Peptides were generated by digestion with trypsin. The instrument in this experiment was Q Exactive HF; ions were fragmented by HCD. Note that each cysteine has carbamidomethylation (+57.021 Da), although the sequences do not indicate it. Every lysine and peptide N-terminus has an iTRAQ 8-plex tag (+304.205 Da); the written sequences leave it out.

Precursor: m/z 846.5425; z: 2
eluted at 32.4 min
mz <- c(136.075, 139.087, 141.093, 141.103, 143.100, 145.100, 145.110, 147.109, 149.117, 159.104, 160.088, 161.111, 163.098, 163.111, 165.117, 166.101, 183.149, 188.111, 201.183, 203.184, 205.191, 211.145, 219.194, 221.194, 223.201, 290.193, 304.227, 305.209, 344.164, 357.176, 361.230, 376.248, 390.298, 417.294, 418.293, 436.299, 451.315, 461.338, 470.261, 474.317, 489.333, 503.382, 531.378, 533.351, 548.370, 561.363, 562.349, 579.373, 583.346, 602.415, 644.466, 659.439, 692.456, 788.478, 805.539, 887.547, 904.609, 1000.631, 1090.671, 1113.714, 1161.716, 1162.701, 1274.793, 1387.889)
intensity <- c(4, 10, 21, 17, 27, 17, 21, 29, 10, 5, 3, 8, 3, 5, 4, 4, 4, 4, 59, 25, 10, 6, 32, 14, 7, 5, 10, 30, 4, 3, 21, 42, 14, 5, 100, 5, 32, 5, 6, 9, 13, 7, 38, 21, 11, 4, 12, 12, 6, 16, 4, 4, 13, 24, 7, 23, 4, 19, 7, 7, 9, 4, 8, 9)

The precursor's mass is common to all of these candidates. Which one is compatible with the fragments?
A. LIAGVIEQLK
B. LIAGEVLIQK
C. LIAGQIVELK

Answer: B, LIAGEVLIQK. b and y ions that find a matching peak: 10 for A, 16 for B and 8 for C.

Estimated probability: 0.99
Ion assignments: 305.209 -> cleaved tag; 357.176 -> AGEV internal; 390.298 -> a1; 418.293 -> b1; 451.315 -> y1; 503.382 -> a2; 531.378 -> b2; 561.363 -> y2-18; 562.349 -> y2-17; 579.373 -> y2; 602.415 -> b3; 659.439 -> b4; 692.456 -> y3; 788.478 -> b5; 805.539 -> y4; 887.547 -> b6; 904.609 -> y5; 1000.631 -> b7; 1090.671 -> y7; 1113.714 -> b8; 1161.716 -> y8; 1274.793 -> y9